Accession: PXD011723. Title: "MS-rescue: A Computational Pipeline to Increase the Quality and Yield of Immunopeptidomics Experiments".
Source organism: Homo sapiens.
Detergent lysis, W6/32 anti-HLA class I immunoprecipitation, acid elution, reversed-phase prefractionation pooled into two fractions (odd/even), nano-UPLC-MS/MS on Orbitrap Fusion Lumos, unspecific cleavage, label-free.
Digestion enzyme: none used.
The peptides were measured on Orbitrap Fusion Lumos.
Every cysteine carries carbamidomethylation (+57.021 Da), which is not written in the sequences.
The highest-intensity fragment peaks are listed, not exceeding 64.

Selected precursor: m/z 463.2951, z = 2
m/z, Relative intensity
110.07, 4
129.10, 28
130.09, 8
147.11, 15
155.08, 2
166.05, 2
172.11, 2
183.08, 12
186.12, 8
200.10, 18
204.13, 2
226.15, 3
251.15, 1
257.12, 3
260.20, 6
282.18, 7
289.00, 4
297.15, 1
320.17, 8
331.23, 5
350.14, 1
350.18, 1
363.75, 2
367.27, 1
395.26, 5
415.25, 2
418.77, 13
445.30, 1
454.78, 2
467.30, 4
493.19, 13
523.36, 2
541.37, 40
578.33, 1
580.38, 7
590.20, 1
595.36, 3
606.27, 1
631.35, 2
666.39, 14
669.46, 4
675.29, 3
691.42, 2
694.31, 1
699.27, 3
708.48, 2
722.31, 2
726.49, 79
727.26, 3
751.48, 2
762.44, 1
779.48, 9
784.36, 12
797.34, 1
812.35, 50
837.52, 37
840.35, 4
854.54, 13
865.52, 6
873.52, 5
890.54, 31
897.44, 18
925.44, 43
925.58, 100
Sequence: AQGKPLALK (prob. 99%)
Error: -0.0 ppm
From protein: Ran GTPase-activating protein 1 (RANGAP1, P46060)
Position in protein: 175-183
Taxon: Homo sapiens
Neutral mass: 924.576 Da
What each peak is:
ion	m/z
precursor	925.58
y7	726.49
y5	541.37
y8-NH3	837.52
y1-H2O	129.10
b2	200.10
y1	147.11
b7	666.39
y8	854.54
b2-NH3	183.08
b8	779.48
y1-NH3	130.09
int PLA	282.18
y2	260.20
int PLAL	395.26
y3	331.23
y6	669.46
b6	595.36
b3	257.12
a2	172.11
y7²⁺	363.75
precursor-NH3²⁺	454.78
a8	751.48
b6-NH3	578.33
b8-NH3	762.44